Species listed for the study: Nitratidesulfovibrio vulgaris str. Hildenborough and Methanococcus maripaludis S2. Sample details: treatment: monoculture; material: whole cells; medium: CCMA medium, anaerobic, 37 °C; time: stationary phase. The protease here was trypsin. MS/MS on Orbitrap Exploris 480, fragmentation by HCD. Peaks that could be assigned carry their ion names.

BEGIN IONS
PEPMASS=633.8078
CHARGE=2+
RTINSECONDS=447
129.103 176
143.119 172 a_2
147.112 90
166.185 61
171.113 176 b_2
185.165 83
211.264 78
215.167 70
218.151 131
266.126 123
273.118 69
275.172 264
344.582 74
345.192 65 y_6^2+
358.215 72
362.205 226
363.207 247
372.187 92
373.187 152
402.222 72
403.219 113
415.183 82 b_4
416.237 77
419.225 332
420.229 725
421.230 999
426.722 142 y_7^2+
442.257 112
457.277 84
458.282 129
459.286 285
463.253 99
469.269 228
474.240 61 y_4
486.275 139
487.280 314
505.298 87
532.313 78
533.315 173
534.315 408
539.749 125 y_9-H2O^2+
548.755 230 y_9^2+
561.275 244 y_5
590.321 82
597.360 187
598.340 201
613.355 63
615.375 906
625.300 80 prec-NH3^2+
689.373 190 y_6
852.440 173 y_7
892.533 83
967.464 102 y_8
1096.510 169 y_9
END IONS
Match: AVEDYKSGNQR (99%)
PTMs: none
Formula: C52H83N17O20
Calculated monoisotopic mass: 1265.6000 Da
Explained intensity: 20%
Taxon: Methanococcus maripaludis
Measured neutral mass: 1265.601 Da
Order not shown by the fragments: A1-V2, G8-R11